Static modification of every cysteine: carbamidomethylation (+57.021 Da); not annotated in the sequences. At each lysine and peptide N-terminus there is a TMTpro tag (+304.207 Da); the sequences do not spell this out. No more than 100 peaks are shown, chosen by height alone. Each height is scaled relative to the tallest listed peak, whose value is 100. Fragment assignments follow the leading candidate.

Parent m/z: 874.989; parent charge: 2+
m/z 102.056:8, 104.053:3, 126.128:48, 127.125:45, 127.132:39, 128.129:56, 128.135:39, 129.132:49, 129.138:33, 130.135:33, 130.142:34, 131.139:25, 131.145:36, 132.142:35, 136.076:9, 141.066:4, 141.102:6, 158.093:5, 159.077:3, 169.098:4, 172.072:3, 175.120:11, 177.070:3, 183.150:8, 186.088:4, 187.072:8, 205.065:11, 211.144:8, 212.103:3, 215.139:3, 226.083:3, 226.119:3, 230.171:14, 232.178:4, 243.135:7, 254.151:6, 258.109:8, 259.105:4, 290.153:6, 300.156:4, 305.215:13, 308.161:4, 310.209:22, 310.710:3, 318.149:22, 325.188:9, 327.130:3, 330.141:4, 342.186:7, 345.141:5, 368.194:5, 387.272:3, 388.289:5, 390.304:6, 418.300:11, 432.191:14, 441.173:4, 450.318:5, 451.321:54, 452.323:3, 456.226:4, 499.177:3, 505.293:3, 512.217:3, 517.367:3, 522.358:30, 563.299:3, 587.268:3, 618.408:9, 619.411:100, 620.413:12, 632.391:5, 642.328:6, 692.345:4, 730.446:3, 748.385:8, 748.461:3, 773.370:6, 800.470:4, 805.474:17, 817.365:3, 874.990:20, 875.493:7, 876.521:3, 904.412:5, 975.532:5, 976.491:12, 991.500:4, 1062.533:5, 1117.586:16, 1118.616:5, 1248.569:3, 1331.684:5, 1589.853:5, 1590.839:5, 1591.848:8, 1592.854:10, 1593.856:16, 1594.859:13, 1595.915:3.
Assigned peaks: y1 175.120; y3 387.272; y7 800.470; y10 1117.586; y12 1331.684; b1 418.300; b2 517.367; b3 632.391; y1-NH3 158.093; a1 390.304; precursor 2+ 874.990; imm E 102.056; whole tag 305.215; tag reporter 126.128; tag reporter 127.125; tag reporter 127.132; tag reporter 128.129; tag reporter 128.135; tag reporter 129.132; tag reporter 129.138; tag reporter 130.135; tag reporter 130.142; tag reporter 131.139; tag reporter 131.145; tag reporter 132.142; precursor 2+ isotope 875.493
Peptide candidates:
1) IVDSTENLGEVLR, 0.90
Modifications: only the fixed ones
Molecular formula: C69[13C]7H130N18[15N]2O26
Share of listed intensity explained: 48%
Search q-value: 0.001
Residues the ladder does not order: S4-E6, N7-E10, V11-L12

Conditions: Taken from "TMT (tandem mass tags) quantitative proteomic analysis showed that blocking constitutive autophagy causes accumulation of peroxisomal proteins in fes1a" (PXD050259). Taxonomy: Arabidopsis thaliana. Sample conditions: material: seedlings; medium: MS solid medium. Protease for the digest: trypsin. Spectra were acquired by HCD fragmentation; the instrument was Q Exactive HF.